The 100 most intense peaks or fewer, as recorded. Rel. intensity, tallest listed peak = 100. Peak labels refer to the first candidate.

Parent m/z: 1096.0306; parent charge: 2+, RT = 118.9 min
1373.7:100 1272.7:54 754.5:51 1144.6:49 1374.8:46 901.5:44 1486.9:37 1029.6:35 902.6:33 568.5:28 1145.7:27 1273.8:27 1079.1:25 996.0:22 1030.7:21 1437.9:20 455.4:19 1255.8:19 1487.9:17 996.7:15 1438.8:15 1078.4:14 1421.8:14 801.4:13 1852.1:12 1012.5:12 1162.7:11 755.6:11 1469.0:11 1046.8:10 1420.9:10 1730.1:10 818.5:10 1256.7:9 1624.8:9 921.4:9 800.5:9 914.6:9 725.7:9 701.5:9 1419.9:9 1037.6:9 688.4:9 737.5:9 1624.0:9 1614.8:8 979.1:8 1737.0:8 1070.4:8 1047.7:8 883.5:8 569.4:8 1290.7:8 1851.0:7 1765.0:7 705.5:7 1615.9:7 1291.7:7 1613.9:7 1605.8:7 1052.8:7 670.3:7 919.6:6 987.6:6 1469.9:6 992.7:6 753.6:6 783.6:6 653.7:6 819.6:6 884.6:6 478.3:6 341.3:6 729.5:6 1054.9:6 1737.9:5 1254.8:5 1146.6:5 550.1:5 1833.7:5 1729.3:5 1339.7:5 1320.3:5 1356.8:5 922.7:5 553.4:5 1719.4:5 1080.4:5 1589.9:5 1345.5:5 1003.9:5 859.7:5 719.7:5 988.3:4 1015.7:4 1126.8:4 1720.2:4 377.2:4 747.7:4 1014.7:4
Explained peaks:
y3: 341.3
y4: 455.4
y5: 568.5
y6: 754.5
y7: 901.5
y8: 1029.6
y9: 1144.6
y10: 1272.7
y11: 1373.7
y12: 1486.9
y13: 1614.8
y14: 1730.1
y15²⁺: 922.7
y16²⁺: 996.0
y17²⁺: 1046.8
b6: 705.5
b7: 818.5
b8: 919.6
b10: 1162.7
b11: 1290.7
b12: 1437.9
b13: 1624.0
b14: 1737.0
b15: 1851.0
y6-NH3: 737.5
y7-H2O: 883.5
y8-NH3: 1012.5
y10-H2O: 1254.8
y11-NH3: 1356.8
y17-H2O²⁺: 1037.6
b6-NH3: 688.4
b7-H2O: 800.5
b7-NH3: 801.4
b12-NH3: 1420.9
b13-H2O: 1605.8
y5+i: 569.4
y6+i: 755.6
b7+i: 819.6
y10+i: 1273.8
b11+i: 1291.7
y11+i: 1374.8
b12+i: 1438.8
y12+i: 1487.9
y13+i: 1615.9
b13+i: 1624.8
b14+i: 1737.9
Assignment: VTFNDQLTQDQFWLNGEK[Label:13C(6)15N(2)]
Reliability: 99%
Modifications: a heavy SILAC label on K18 | Molecular formula: C92[13C]6H143N23[15N]2O32 | Mass error: -0.3 ppm | Matched intensity: 64% | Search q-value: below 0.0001 | Observed mass: 2190.047 Da

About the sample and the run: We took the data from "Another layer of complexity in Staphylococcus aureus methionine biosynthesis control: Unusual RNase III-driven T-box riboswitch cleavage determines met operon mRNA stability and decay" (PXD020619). The specimen is from Staphylococcus aureus subsp. aureus str. Newman. Peptides were produced with trypsin as the protease. Fragmented using CID. Fragment m/z values are accurate only to about 0.5.